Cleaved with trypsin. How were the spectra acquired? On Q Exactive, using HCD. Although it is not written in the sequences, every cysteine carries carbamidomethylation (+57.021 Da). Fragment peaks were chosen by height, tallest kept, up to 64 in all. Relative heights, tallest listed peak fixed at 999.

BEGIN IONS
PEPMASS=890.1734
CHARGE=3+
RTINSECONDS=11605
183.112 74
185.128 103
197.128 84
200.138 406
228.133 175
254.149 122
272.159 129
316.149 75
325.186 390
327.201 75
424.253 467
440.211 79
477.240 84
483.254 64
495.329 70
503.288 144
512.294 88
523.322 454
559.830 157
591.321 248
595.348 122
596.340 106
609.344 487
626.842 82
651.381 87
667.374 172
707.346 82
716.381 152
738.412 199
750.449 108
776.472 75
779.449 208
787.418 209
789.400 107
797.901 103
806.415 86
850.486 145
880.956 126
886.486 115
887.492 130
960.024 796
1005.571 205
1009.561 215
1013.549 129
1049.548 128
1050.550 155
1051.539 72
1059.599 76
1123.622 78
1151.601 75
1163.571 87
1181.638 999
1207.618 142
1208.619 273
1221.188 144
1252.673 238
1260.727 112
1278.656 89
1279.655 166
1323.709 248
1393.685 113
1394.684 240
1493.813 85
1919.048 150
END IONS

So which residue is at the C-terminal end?
Arginine, i.e. R.

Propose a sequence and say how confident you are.
NIPVQVVPGVTAGIAAPAYAGIPVTHR (confidence 90%)

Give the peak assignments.
512.294 y4
609.344 y5 +P
779.449 y7 +GI
850.486 y8 +A
1013.549 y9 +Y
1181.638 y11 +PA
591.321 y11^2
1252.673 y12 +A
626.842 y12^2
1323.709 y13 +A
1493.813 y15 +GI
1919.048 y20
960.024 y20^2
1009.561 y21^2 +V
1221.188 y25^2
228.133 b2 +NI
325.186 b3 +P
424.253 b4 +V
651.381 b6 +QV
750.449 b7 +V
738.412 y15-H2O^2
887.492 b9-NH3
200.138 a2
197.128 int PV
254.149 int VPG
327.201 int VQV
483.254 int PGVTAG
523.322 int PVQVV
Likely also present: ALSIDAGTYVAGFSHLR (2+, m/z 889.47): b2 185.128, b3 272.159, y6 716.381, y7 787.418, y8 886.486, y9 1049.548, y11 1207.618, y12 1278.656, y13 1393.685